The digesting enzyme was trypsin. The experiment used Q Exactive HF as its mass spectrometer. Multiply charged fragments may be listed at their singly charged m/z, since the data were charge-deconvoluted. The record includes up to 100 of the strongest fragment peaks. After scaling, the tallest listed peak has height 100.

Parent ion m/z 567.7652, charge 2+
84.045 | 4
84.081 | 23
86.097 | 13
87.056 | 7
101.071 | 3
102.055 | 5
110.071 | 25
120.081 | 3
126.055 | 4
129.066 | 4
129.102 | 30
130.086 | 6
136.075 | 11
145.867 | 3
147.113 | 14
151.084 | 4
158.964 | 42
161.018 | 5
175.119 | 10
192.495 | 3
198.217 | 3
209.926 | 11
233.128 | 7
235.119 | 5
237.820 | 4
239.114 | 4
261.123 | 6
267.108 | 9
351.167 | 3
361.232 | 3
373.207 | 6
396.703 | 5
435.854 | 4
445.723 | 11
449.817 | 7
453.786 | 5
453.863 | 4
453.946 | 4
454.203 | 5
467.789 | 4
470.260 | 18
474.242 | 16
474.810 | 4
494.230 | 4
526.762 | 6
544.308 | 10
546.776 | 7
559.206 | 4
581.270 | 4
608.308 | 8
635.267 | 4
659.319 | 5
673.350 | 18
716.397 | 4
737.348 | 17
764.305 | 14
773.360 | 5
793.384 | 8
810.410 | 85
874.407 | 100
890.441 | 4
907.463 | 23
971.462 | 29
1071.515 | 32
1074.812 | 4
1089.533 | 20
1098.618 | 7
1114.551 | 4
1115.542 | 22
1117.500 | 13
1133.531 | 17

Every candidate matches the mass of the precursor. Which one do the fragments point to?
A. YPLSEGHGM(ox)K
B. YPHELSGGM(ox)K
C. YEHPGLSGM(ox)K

Option B.

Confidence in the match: 0.99
What each peak is:
- 84.045: E-H2O immonium
- 84.081: K-NH3 immonium
- 86.097: L/I immonium
- 102.055: E immonium
- 110.071: H immonium
- 129.102: y1-H2O
- 130.086: y1-NH3
- 136.075: Y immonium
- 147.113: y1
- 233.128: a2
- 261.123: b2
- 351.167: y3
- 544.308: y6-CH4SO
- 608.308: y6
- 673.350: y7-CH4SO
- 737.348: y7
- 810.410: y8-CH4SO
- 874.407: y8
- 907.463: y9-CH4SO
- 971.462: y9